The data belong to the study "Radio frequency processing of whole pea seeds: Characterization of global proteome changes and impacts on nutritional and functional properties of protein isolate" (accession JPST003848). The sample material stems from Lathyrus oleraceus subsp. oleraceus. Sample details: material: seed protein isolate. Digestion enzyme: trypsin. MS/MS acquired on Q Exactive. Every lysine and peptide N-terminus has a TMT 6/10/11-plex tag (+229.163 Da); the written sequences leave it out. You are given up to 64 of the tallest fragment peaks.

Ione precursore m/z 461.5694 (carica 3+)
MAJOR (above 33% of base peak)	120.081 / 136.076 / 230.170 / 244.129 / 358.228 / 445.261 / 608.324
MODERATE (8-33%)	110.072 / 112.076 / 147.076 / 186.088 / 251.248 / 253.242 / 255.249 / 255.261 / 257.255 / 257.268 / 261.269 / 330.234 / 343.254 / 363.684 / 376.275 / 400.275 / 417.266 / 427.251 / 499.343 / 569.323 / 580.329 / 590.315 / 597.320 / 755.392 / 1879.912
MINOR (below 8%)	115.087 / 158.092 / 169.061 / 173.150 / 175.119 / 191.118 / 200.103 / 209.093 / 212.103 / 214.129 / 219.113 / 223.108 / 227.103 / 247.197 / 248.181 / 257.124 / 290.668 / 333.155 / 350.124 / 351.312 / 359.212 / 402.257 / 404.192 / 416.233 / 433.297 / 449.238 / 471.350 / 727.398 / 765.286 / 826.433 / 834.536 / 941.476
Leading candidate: QSYFANAQPQ (confidence 0.99)
Modifications: only the fixed ones | Mass error: +2.5 ppm | Explained intensity: 60% | Backbone bonds with an ion: 7 of 9 | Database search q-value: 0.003 | Measured neutral mass: 1381.686 Da | Residues whose order the peaks leave open: N6-Q8
Assigned peaks: 120.08 [imm. F], 136.08 [imm. Y], 147.08 [y1], 158.09 [internal AN-CO], 186.09 [internal AN], 191.12 [internal FA-CO], 200.10 [internal AQ], 219.11 [internal FA], 227.10 [y2-NH3], 230.17 [tag ion], 244.13 [y2], 257.12 [internal ANA], 330.23 [a1], 333.16 [internal FAN], 358.23 [b1], 404.19 [internal FANA], 417.27 [a2], 427.25 [b2-H2O], 445.26 [b2], 580.33 [a3], 590.32 [b3-H2O], 608.32 [b3], 727.40 [a4], 755.39 [b4], 826.43 [b5]